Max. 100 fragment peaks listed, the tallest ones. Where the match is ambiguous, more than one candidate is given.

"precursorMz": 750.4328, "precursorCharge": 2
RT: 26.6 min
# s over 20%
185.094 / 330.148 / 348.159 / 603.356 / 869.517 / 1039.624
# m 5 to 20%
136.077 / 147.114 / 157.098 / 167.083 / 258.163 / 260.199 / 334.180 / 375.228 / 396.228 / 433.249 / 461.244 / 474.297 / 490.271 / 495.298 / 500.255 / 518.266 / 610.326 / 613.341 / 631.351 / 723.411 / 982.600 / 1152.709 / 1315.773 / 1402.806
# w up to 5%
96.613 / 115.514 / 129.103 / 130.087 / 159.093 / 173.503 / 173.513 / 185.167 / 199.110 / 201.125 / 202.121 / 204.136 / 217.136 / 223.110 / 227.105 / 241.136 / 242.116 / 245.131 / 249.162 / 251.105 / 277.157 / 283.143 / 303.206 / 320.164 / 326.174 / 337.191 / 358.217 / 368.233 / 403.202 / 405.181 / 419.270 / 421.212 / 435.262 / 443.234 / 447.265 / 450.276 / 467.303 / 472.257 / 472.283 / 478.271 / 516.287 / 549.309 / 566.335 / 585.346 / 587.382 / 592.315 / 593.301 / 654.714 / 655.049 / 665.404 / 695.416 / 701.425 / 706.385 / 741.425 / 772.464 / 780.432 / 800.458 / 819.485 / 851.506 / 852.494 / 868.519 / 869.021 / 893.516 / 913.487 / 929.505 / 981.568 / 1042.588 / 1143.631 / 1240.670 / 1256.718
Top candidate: PSYLGLPANLVDLK [secure]
Theoretical neutral mass: 1498.8395 Da
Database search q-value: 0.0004
Fragment ions: 147.11: y1 | 260.20: y2 | 375.23: y3 | 474.30: y4 | 587.38: y5 | 701.43: y6 | 772.46: y7 | 869.52: y8 | 435.26: y8++ | 982.60: y9 | 1039.62: y10 | 1152.71: y11 | 1315.77: y12 | 1402.81: y13 | 185.09: b2 | 348.16: b3 | 461.24: b4 | 518.27: b5 | 631.35: b6 | 913.49: b9 | 1240.67: b12 | 129.10: y1-H2O | 130.09: y1-NH3 | 851.51: y8-H2O | 852.49: y8-NH3 | 167.08: b2-H2O | 330.15: b3-H2O | 443.23: b4-H2O | 500.26: b5-H2O | 613.34: b6-H2O | 157.10: a2 | 320.16: a3 | 433.25: a4 | 490.27: a5 | 603.36: a6 | 741.43: parent-H2O++ | 223.11: internal SY-CO | 249.16: internal YL-CO | 251.11: internal SY | 277.16: internal YL | 283.14: internal PAN | 334.18: internal YLG | 396.23: internal LPAN | 421.21: internal SYLG | 447.27: internal YLGL | 495.30: internal PANLV | 610.33: internal PANLVD | 136.08: imm Y

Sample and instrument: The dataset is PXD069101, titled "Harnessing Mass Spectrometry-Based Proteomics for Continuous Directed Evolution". The sample was obtained from Saccharomyces cerevisiae. Conditions of this sample: method: nano C18 LC, Orbitrap Fusion DDA, label-free. Proteolytic enzyme: trypsin. Fragmentation type: HCD.